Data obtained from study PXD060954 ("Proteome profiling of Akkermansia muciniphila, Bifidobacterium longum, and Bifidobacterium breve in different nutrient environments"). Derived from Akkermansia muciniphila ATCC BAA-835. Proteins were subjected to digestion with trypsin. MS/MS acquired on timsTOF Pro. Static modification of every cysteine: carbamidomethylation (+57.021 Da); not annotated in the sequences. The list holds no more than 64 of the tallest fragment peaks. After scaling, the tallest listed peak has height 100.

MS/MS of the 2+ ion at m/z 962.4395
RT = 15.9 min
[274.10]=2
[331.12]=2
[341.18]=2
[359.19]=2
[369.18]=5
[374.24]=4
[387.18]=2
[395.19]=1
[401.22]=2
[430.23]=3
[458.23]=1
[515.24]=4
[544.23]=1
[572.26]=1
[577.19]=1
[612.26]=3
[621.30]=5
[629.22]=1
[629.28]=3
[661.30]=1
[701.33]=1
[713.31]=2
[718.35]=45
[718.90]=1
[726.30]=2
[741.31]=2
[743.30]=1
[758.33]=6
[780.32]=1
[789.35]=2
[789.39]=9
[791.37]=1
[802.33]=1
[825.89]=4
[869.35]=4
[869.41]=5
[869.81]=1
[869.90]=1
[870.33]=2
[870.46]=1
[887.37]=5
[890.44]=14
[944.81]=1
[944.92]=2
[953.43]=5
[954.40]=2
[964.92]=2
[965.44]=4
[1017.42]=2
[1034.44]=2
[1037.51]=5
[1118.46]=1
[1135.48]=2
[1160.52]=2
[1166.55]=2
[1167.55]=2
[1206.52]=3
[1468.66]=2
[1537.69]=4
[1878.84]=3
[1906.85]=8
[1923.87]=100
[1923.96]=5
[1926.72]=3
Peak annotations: 374.24 = y3, 621.30 = y5, 718.35 = y6, 789.39 = y7, 890.44 = y8, 1037.51 = y9, 1166.55 = y10, 1537.69 = y14, 825.89 = y15^2, 869.41 = y16^2, 274.10 = b3, 387.18 = b4, 458.23 = b5, 515.24 = b6, 629.28 = b7, 758.33 = b8, 887.37 = b9, 1034.44 = b10, 1135.48 = b11, 1206.52 = b12, 701.33 = y6-17, 369.18 = b4-18, 612.26 = b7-17, 741.31 = b8-17, 869.35 = b9-18, 1017.42 = b10-17, 1118.46 = b11-17, 359.19 = a4, 430.23 = a5, 953.43 = p-18^2, 1923.87 = p, 1167.55 = y10+i
Peptide candidates:
* N[+0.9840]ASLAGNEEFTAPCSNIK	probable
Modifications: deamidation on N1
Formula: C80H126N22O31S
Calculated monoisotopic mass: 1922.8680 Da
Mass error: -1.8 ppm
From protein: Small ribosomal subunit protein uS8 (rpsH, B2UQM4)
Residues: 17-34
Measured neutral mass: 1922.864 Da
Residues whose order the peaks leave open: N1-A2, C14-S15, N16-K18